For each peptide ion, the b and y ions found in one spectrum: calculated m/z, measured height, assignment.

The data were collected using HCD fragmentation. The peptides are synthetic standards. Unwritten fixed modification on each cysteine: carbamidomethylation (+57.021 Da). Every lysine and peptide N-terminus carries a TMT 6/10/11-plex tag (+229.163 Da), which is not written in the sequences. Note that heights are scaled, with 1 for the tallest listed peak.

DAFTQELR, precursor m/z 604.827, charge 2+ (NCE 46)
175.119,1.000 "y1"
416.234,0.790 "b2"
288.203,0.720 "y2"
563.303,0.720 "b3"
345.197,0.660 "b1"
864.457,0.340 "y7"
646.352,0.320 "y5"
664.350,0.300 "b4"
792.409,0.180 "b5"
417.246,0.120 "y3"
323.680,0.090 "y5++"
793.420,0.090 "y6"
545.304,0.070 "y4"
921.452,0.060 "b6"

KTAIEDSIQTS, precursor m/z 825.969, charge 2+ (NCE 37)
558.837,1.000 "b6++"
602.353,0.700 "b7++"
1116.667,0.160 "b6"
501.323,0.150 "b5++"
722.924,0.120 "b9++"
1203.698,0.110 "b7"
658.895,0.100 "b8++"
587.428,0.080 "b1"
759.513,0.080 "b3"
872.597,0.050 "b4"
106.050,0.040 "y1"
688.476,0.040 "b2"
1001.640,0.040 "b5"
207.098,0.030 "y2"
335.156,0.020 "y3"
1316.783,0.020 "b8"

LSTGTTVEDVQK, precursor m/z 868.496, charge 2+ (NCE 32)
1133.589,1.000 "b9"
603.403,0.990 "y3"
343.254,0.740 "b1"
376.276,0.580 "y1"
1393.737,0.560 "y11"
504.334,0.440 "y2"
847.472,0.410 "y5"
430.286,0.390 "b2"
718.430,0.370 "y4"
1205.657,0.340 "y9"
790.451,0.310 "b6"
531.334,0.280 "b3"
889.519,0.260 "b7"
1232.657,0.250 "b10"
1306.705,0.250 "y10"
689.403,0.240 "b5"
1018.562,0.230 "b8"
946.541,0.220 "y6"
1360.716,0.210 "b11"
1047.588,0.200 "y7"
1148.636,0.130 "y8"
588.355,0.110 "b4"

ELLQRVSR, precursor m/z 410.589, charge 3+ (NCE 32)
472.297,1.000 "b2"
359.213,0.480 "b1"
585.381,0.380 "b3"
436.277,0.370 "y7++"
361.219,0.320 "y3"
175.119,0.260 "y1"
528.324,0.210 "b7++"
435.274,0.200 "b5++"
262.151,0.180 "y2"
713.440,0.060 "b4"
379.735,0.050 "y6++"
484.808,0.050 "b6++"
323.193,0.040 "y5++"
181.113,0.020 "y3++"
259.164,0.020 "y4++"
645.379,0.020 "y5"

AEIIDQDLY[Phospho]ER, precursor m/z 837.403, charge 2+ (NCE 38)
430.250,1.000 "b2"
660.275,0.910 "y4"
175.119,0.730 "y1"
771.445,0.700 "b5"
543.334,0.660 "b3"
1014.531,0.590 "b7"
301.207,0.460 "b1"
656.418,0.440 "b4"
1018.388,0.150 "y7"
1131.472,0.150 "y8"
547.191,0.130 "y3"
304.162,0.110 "y2"
903.361,0.110 "y6"
1499.687,0.110 "b10"
1244.556,0.100 "y9"
775.302,0.090 "y5"
899.504,0.070 "b6"
1127.615,0.070 "b8"

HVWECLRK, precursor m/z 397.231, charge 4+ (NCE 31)
560.810,1.000 "y6++"
367.229,0.760 "b1"
467.771,0.660 "y5++"
466.298,0.220 "b2"
184.118,0.160 "b1++"
403.249,0.160 "y4++"
610.345,0.120 "y7++"
376.276,0.090 "y1"
326.692,0.050 "b3++"
391.213,0.040 "b4++"
323.234,0.030 "y3++"
652.377,0.020 "b3"
233.652,0.010 "b2++"
266.692,0.010 "y2++"
407.232,0.010 "y7+++"
781.419,0.010 "b4"